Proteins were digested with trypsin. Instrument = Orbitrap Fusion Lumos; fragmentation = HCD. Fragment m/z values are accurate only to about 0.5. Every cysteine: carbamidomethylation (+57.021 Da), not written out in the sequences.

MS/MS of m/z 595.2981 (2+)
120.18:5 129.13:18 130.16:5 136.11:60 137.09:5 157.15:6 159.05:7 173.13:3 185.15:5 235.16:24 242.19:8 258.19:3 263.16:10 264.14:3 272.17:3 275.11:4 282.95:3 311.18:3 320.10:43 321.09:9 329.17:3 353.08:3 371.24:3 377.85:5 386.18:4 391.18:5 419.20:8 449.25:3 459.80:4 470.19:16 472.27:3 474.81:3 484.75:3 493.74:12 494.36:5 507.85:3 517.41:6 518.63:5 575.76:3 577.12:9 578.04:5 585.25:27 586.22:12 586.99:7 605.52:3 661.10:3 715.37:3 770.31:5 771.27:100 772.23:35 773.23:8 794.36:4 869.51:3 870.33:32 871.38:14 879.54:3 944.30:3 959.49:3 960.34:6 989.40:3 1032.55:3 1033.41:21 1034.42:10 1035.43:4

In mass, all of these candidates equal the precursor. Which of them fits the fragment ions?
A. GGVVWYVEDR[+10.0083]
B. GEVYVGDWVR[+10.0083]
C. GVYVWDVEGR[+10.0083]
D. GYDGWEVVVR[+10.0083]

GVYVWDVEGR[+10.0083], labeled C. The b and y ions that match come to 1 for A, 6 for B, 14 for C and 1 for D.

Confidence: almost certain, 99%
Fragment assignments: a2+ (129.13), immonium Y (136.11), b2+ (157.15), immonium W (159.05), y1+ (185.15), y2+ (242.19), b3+ (320.10), y3-H2O+ (353.08), y3+ (371.24), y6++ (386.18), a4+ (391.18), b4+ (419.20), y4+ (470.19), y5+ (585.25), y6+ (771.27), y6+ isotope (772.23), y7+ (870.33), y7+ isotope (871.38), y8+ (1033.41), y8+ isotope (1034.42)